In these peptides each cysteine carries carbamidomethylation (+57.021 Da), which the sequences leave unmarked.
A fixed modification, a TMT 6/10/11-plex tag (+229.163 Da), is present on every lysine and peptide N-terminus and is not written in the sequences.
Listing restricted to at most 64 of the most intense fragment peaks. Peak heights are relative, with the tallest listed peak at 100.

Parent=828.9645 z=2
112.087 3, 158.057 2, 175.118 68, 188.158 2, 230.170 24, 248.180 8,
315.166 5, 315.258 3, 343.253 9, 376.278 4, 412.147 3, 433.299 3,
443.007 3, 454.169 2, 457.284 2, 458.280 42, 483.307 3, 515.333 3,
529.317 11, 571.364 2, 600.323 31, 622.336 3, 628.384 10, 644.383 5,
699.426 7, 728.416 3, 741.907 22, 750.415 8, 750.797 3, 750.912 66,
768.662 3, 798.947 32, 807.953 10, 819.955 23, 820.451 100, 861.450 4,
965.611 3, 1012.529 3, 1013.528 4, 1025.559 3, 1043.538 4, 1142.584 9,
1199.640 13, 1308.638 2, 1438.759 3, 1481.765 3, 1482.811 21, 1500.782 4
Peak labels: 175.118 = y1, 644.383 = y5, 1199.640 = y11, 600.323 = y11 2+, 343.253 = b1, 458.280 = b2, 529.317 = b3, 628.384 = b4, 699.426 = b5, 1142.584 = b9, 1482.811 = b12, 741.907 = b12 2+, 315.258 = a1, 819.955 = precursor-H2O 2+, 820.451 = precursor-NH3 2+, 112.087 = imm R-NH3, 230.170 = whole tag
Suggested sequence: LDAVAGQEEALRR
Assignment confidence: very strong, 99%
Mods: only the fixed ones
Formula: C67[13C]4H122N21[15N]O23
Bond coverage: 8 of 12
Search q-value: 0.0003
Precursor neutral mass: 1655.914 Da
Stretches of unproven order: G6-E8, A10-R12

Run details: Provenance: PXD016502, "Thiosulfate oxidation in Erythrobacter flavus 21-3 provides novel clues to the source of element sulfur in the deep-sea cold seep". The sample derives from Qipengyuania flava. Sample conditions: strain: 21-3; genome: CP032228; material: cells; genotype: wild type; medium: 2216E marine broth in artificial seawater. The proteins had been digested by trypsin. Setup: Q Exactive Plus, HCD.